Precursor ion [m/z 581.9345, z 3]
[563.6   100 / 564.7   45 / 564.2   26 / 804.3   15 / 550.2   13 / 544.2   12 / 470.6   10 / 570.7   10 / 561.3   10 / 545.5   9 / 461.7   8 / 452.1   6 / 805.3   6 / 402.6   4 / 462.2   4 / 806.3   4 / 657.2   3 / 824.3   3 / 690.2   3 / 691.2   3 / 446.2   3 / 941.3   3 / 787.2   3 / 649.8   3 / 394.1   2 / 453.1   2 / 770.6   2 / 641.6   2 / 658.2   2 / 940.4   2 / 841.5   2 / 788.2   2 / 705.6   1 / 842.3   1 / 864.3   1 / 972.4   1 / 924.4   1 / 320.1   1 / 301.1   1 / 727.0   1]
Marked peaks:
446.2: y5
561.3: y6
690.2: y7
804.3: y8
402.6: y8(2+)
452.1: y9(2+)
657.2: b5
940.4: b8
470.6: b8(2+)
649.8: b11(2+)
824.3: b7-NH3
461.7: b8-H2O(2+)
544.2: y11(2+) or y6-NH3
805.3: y8 iso1
Sequences that fit:
1) QNREEPSVNEDGANGK - 0.90
Molecular formula: C68H110N24O30; Monoisotopic mass: 1742.7820 Da; Error: -0.2 ppm; Cleavages seen: 6 of 15; Protein: General transcription and DNA repair factor IIH subunit TFB2 (TFB2, Q02939); Protein positions: 298-313; Order taken from the database: Q1-E5, P6-S7, G12-K16

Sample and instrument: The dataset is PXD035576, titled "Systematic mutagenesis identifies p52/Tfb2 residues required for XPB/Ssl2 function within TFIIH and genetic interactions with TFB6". Derived from Saccharomyces cerevisiae. The sample: material: Rad3-protein A immunoprecipitate (TFIIH) from whole-cell extract; medium: CSM minus leucine; extract: IgG pull-down, TEV elution, trypsin digest. The peptides come from proteins digested with trypsin. Which instrument? Orbitrap Eclipse. Low-resolution MS/MS; allow 0.5 m/z on fragment masses.